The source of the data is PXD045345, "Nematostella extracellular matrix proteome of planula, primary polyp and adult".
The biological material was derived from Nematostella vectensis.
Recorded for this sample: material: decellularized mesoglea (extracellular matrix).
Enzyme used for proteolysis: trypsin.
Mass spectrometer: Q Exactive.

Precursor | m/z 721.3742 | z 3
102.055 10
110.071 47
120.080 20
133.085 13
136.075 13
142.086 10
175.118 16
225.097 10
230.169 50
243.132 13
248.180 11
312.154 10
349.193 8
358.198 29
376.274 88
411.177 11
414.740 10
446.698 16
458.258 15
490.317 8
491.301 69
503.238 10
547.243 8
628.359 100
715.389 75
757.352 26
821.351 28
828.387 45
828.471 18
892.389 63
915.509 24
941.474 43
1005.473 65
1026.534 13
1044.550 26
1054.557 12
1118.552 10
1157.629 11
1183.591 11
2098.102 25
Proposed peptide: [TMT6plex]-M[Oxidation]EEADALIESLSHDK[TMT6plex], probability 0.99
Modified residues: a TMT 6/10/11-plex tag on the N-terminus, oxidation on M1 and a TMT 6/10/11-plex tag on K15
Theoretical neutral mass: 2161.0978 Da
Precursor mass error: +1.4 ppm
Matched intensity: 83%
Cleavages seen: 10 of 14
Protein match: 26S proteasome non-ATPase regulatory subunit 1 (NEMVEDRAFT_v1g193603, A7SUA4)
Protein's organism: Nematostella vectensis
Residues the ladder does not order: M1-D5
Fragment assignments: 102.055 Imm-E, 110.071 Imm-H, 225.097 internal-SH, 230.169 tag ion, 243.132 internal-IE, 349.193 y4-H2O++, 358.198 y4++, 376.274 y1, 414.740 y5++, 458.258 y6++, 491.301 y2, 628.359 y3, 715.389 y4, 757.352 b5-CH4SO, 821.351 b5, 828.387 b6-CH4SO, 828.471 y5, 892.389 b6, 915.509 y6, 941.474 b7-CH4SO, 1005.473 b7, 1026.534 y7-H2O, 1044.550 y7, 1054.557 b8-CH4SO, 1118.552 b8, 1157.629 y8